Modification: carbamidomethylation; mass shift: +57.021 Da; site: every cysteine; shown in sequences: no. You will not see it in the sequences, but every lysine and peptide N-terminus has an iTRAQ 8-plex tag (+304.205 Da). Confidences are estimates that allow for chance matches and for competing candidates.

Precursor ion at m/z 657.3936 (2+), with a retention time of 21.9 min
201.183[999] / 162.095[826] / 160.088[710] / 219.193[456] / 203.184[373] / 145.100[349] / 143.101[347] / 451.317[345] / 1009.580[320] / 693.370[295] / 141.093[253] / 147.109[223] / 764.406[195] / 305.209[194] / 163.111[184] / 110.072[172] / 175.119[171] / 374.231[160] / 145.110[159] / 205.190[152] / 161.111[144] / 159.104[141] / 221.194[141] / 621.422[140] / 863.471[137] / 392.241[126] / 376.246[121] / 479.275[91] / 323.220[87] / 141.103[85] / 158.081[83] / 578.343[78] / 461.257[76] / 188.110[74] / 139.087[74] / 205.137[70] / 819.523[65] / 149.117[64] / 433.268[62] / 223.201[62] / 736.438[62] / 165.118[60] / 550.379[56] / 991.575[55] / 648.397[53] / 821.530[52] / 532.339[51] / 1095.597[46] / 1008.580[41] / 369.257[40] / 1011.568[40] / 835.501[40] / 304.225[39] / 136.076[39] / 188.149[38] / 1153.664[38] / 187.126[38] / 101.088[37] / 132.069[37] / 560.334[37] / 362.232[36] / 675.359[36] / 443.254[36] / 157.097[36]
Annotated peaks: 451.317 is y1 +K, 550.379 is y2 +V, 621.422 is y3 +A, 392.241 is b1 +S, 479.275 is b2 +S, 578.343 is b3 +V, 693.370 is b4 +D, 764.406 is b5 +A, 863.471 is b6 +V, 560.334 is b3-H2O, 675.359 is b4-H2O, 305.209 is intact tag
What it could be:
  SSVDAVK [secure]
Calculated monoisotopic mass: 1312.7812 Da; Mass error: -6.5 ppm; Bond coverage: 6 of 6; Protein: Collagen alpha-1(VI) chain (COL6A1, P12109); Protein's organism: Homo sapiens; Order not fixed by the main ion series: none

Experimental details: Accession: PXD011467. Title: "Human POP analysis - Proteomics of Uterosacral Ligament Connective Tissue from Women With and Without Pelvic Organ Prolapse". Taxon: Homo sapiens. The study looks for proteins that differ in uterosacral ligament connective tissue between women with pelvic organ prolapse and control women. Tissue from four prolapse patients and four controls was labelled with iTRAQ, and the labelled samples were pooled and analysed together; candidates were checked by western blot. Proteins were proteolysed with trypsin. Mass spectrometer used: Q Exactive.